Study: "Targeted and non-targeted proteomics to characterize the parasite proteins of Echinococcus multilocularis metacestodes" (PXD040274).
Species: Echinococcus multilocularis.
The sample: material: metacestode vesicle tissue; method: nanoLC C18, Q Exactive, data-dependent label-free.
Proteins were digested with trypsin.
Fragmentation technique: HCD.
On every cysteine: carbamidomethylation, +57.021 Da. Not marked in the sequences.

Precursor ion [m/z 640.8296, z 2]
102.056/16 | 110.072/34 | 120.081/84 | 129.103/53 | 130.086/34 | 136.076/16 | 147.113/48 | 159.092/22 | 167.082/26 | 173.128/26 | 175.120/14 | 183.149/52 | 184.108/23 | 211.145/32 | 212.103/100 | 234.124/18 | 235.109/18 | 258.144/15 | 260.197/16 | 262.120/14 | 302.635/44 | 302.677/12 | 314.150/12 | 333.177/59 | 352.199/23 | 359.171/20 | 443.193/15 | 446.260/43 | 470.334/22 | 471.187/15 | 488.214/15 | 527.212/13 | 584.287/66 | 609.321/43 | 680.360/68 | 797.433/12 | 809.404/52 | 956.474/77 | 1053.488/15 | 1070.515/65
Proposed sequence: LPNFEAYLGEK (0.99)
Modifications: none; Precursor error: -0.2 ppm; Intensity explained: 77%; Backbone bonds with an ion: 9 of 10; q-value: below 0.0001; Order not fixed by the main ion series: G9-E10
Explained peaks:
y1	147.113
y3	333.177
y4	446.260
y5	609.321
y6	680.360
y7	809.404
y8	956.474
y9	1070.515
y10++	584.287
b2	211.145
y1-H2O	129.103
y1-NH3	130.086
y2-H2O	258.144
y9-NH3	1053.488
a2	183.149
int PN-CO	184.108
int PN	212.103
int NF-CO	234.124
int AY	235.109
int NF	262.120
int PNF	359.171
int PNFE	488.214
imm. E	102.056
imm. F	120.081
imm. Y	136.076